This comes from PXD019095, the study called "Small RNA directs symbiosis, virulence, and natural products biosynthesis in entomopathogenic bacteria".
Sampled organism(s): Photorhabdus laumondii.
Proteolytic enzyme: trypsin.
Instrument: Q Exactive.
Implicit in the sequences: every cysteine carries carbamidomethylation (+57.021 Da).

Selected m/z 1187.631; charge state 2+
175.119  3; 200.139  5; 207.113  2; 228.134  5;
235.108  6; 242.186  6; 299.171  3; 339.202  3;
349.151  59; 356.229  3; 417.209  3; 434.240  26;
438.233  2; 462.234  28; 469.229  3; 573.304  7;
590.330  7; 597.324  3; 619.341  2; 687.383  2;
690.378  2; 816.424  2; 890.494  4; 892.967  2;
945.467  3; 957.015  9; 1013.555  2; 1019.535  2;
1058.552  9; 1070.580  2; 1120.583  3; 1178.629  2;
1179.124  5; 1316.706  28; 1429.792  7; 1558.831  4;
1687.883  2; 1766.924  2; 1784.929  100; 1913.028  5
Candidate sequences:
* YANLKPEELPVTESLATTIER (prob. 0.99)
PTMs: none
Formula: C105H172N26O36
Calculated monoisotopic mass: 2373.2428 Da
Cleavages seen: 14 of 20
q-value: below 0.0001
Source protein: 2,3-bisphosphoglycerate-dependent phosphoglycerate mutase (gpmA, Q7N6S0)
Protein's organism: Photorhabdus laumondii
Neutral mass: 2373.247 Da
Order taken from the database: Y1-A2, P10-V11, S14-L15, T17-E20
Explained peaks:
175.119  3 (y1); 200.139  5 (internal NL-CO); 207.113  2 (a2); 228.134  5 (internal NL);
235.108  6 (b2); 242.186  6 (internal LK); 299.171  3 (internal ANL); 339.202  3 (?);
349.151  59 (b3); 356.229  3 (internal NLK); 417.209  3 (?); 434.240  26 (a4);
438.233  2 (?); 462.234  28 (b4); 469.229  3 (internal PEEL); 573.304  7 (b5-NH3);
590.330  7 (b5); 597.324  3 (?); 619.341  2 (y5); 687.383  2 (b6);
690.378  2 (y6); 816.424  2 (b7); 890.494  4 (y8); 892.967  2 (y16++);
945.467  3 (b8); 957.015  9 (y17++); 1013.555  2 (y18++); 1019.535  2 (y9);
1058.552  9 (b9); 1070.580  2 (y19++); 1120.583  3 (y10); 1178.629  2 (parent-H2O++);
1179.124  5 (parent-NH3++); 1316.706  28 (y12); 1429.792  7 (y13); 1558.831  4 (y14);
1687.883  2 (y15); 1766.924  2 (y16-H2O); 1784.929  100 (y16); 1913.028  5 (y17)